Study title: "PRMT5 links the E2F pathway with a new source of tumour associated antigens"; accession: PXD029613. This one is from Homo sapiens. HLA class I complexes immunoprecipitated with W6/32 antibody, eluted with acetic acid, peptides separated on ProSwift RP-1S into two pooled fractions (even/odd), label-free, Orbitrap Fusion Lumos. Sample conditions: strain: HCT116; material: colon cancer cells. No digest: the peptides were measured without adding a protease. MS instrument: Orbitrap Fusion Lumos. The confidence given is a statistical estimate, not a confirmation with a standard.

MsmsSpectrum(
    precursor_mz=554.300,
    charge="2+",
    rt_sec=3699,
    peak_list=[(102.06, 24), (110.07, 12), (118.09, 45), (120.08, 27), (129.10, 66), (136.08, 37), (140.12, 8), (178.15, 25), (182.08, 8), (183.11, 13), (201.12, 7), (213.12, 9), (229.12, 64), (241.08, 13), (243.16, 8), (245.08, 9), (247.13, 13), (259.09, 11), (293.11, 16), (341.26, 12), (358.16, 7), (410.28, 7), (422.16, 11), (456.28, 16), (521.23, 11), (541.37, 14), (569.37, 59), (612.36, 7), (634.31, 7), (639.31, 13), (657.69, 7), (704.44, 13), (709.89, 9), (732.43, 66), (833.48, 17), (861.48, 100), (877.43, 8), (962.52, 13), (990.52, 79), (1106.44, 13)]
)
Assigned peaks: y1 +V 118.09, y2 +E 247.13, b2 +LD 229.12, b5 +VLK 569.37, b6 +Y 732.43, b7 +E 861.48, b8 +E 990.52, y3-H2O 358.16, y4-H2O 521.23, a2 201.12, a5 541.37, a6 704.44, a7 833.48, a8 962.52, int EE-H2O 241.08, int EE 259.09, int YE 293.11, int VLK 341.26, int YEE 422.16, int DVLK 456.28, imm(E) 102.06, imm(Y) 136.08
Suggested sequence: LDVLKYEEV
ID confidence: likely, 80%
Alternative assignments: LDVKLYEEV - long shot, 20%